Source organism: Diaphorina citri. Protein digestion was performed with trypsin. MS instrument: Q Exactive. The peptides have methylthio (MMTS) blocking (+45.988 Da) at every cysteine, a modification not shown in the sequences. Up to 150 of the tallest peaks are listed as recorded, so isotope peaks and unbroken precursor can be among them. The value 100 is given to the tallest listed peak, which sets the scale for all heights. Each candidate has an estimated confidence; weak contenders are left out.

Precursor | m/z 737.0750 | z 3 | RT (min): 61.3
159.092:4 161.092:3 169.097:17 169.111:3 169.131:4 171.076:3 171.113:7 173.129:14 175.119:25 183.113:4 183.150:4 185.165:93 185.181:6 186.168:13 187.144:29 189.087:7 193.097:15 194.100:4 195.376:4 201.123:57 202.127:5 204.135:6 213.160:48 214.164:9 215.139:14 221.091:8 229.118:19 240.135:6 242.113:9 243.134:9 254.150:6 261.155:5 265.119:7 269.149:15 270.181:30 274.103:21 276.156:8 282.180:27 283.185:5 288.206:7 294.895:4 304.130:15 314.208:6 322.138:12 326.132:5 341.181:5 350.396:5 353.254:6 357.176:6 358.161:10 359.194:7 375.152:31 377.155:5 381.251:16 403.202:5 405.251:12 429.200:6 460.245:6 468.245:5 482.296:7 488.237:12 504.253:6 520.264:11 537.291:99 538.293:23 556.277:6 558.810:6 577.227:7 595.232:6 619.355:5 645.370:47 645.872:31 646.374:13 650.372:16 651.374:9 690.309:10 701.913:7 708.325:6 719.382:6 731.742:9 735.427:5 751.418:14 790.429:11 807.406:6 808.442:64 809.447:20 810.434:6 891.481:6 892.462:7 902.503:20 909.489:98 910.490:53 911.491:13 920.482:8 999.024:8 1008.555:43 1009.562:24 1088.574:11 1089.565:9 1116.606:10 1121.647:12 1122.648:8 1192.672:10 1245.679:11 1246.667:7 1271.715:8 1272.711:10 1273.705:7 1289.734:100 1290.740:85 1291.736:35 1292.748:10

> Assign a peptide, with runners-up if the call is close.
VLGYTSADIPALVTGTLPQHR, 99%

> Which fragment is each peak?
y12 1289.734, y4 537.291, y8 909.489, a2 185.165, y12 isotope 1290.740, y7 808.442, int. VT 201.123, y8 isotope 910.490, b2 213.160, y12^2+ 645.370, y9 1008.555, y12 2nd isotope 1291.736, y12^2+ isotope 645.872, int. TSAD 375.152, b3 270.181, int. TL-CO 187.144, int. IPA 282.180, y1 175.119, y9 isotope 1009.562, y4 isotope 538.293, int. SAD 274.103, y7 isotope 809.447, int. DI 229.118, int. PA 169.097, y5 650.372, int. PALV 381.251, int. GYT-H2O 304.130, int. GY-CO 193.097, y4^2+ 269.149, int. TL 215.139, int. VT-CO 173.129, y6 751.418, y12^2+ 2nd isotope 646.374, y8 2nd isotope 911.491, a2 isotope 186.168, int. GYT 322.138, y10 1121.647, b11 1088.574, y7-H2O 790.429, y4-NH3 520.264, y12 3rd isotope 1292.748, y11 1192.672, y12-NH3 1272.711, y5 isotope 651.374, b2 isotope 214.164, y10 isotope 1122.648, int. GY 221.091, b9 920.482, y12-H2O 1271.715, y19^2+ 999.024, int. YT 265.119, y12-NH3 isotope 1273.705, int. VTGT 359.194, y13^2+ 701.913, int. TS 189.087, int. LG 171.113, int. PALVT 482.296, y8-NH3 892.462, int. LVT 314.208, y8-H2O 891.481, int. VT isotope 202.127, int. IPA isotope 283.185, int. VT-H2O 183.113, int. GY-CO isotope 194.100, int. TS-H2O 171.076, int. TS-CO 161.092

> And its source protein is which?
Probable hydroxyacid-oxoacid transhydrogenase, mitochondrial (LOC103512568, A0A1S3D6P1), residues 423 to 443.

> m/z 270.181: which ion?
You are looking at b3 at m/z 270.181, which corresponds to the first 3 residues (VLG), charge 1+.

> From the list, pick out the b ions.
b2, b3, b9 and b11.

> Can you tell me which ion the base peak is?
Peak m/z 1289.734 -> y12: the last 12 residues (PALVTGTLPQHR), charge 1+.